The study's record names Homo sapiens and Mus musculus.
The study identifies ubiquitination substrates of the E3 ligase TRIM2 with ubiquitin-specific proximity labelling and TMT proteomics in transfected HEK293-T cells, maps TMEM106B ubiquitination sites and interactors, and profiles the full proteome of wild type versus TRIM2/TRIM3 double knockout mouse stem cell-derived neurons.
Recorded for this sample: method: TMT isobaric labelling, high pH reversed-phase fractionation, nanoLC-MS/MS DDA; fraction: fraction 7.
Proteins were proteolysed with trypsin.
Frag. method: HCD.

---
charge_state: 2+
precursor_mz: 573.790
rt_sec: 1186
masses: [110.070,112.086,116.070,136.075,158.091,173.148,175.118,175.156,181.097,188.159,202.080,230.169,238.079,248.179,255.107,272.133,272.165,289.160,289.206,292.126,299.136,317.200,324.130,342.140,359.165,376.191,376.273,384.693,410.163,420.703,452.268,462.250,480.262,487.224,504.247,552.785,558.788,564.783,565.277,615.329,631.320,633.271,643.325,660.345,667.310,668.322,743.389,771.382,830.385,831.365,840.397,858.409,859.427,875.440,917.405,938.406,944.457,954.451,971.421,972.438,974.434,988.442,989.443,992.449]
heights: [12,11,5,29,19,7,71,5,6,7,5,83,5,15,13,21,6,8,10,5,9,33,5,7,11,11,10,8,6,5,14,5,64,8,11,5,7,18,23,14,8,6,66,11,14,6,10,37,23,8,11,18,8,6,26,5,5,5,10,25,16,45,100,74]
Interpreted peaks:
- 175.118: y1
- 289.160: y2
- 376.191: y3
- 504.247: y4
- 667.310: y5
- 317.200: b1
- 480.262: b2
- 643.325: b3
- 771.382: b4
- 858.409: b5
- 158.091: y1-NH3
- 272.133: y2-NH3
- 359.165: y3-NH3
- 487.224: y4-NH3
- 462.250: b2-H2O
- 840.397: b5-H2O
- 954.451: b6-H2O
- 289.206: a1
- 452.268: a2
- 615.329: a3
- 743.389: a4
- 564.783: precursor-H2O(2+)
- 565.277: precursor-NH3(2+)
- 202.080: internal-SN
- 292.126: internal-YQ
- 112.086: imm R-NH3
- 136.075: imm Y
- 230.169: cleaved tag
Peptide call: (+229.16)-SYYQSNR, 0.99
PTMs: a TMT 6/10/11-plex tag on the N-terminus | Monoisotopic mass: 1145.5668 Da | Intensity explained: 55% | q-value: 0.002 | Observed mass: 1145.565 Da | Termini: one end was not made by the enzyme